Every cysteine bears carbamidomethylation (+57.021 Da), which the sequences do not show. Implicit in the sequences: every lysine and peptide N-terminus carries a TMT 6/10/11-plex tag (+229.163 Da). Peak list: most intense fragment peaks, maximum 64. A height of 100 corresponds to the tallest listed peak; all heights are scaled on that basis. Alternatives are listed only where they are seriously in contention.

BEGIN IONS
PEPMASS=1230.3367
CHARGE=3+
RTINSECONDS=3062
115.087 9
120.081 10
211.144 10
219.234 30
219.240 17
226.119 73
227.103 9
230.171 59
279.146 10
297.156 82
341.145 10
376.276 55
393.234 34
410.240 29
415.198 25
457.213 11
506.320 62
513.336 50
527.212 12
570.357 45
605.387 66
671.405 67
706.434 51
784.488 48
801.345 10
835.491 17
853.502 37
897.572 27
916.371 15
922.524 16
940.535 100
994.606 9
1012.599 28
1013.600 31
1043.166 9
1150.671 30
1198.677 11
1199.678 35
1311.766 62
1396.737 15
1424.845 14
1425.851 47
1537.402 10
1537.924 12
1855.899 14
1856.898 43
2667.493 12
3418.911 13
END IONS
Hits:
  YLVTFSPLMDTQDDPQAIIIWDILTGHK: 0.99
PTMs: only the fixed ones
Elemental formula: C165[13C]8H268N36[15N]2O48S
Bond coverage: 20 of 27
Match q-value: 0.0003
Protein: Eukaryotic translation initiation factor 3 subunit B (EIF3B, P55884)
Protein positions: 387-414
Protein's organism: Homo sapiens
Precursor neutral mass: 3687.988 Da
Residues the ladder does not order: P7-L8, M9-D10, T11-D14, P15-A17
What each peak is: y_1+ +K at 376.276, y_2+ +H at 513.336, y_3+ +G at 570.357, y_4+ +T at 671.405, y_5+ +L at 784.488, y_6+ +I at 897.572, y_7+ +D at 1012.599, y_8+ +W at 1198.677, y_9+ +I at 1311.766, y_10+ +I at 1424.845, y_11+ +I at 1537.924, b_1+ +Y at 393.234, b_2+ +L at 506.320, b_3+ +V at 605.387, b_4+ +T at 706.434, b_5+ +F at 853.502, b_6+ +S at 940.535, b_8+ +PL at 1150.671, b_10+ +MD at 1396.737, b_14+ at 1855.899, b_5-H2O+ at 835.491, b_6-H2O+ at 922.524, int. PL at 211.144, int. PQ at 226.119, int. PQA at 297.156, int. DPQ at 341.145, int. PQAI at 410.240, int. IWD at 415.198, int. PLMD at 457.213, immonium F at 120.081, tag ion at 230.171, y_7+ M+1 at 1013.600

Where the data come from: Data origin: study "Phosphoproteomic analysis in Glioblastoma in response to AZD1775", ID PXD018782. In terms of species, the sample is from Homo sapiens. The digest was prepared with trypsin. Note that fragmentation was by HCD.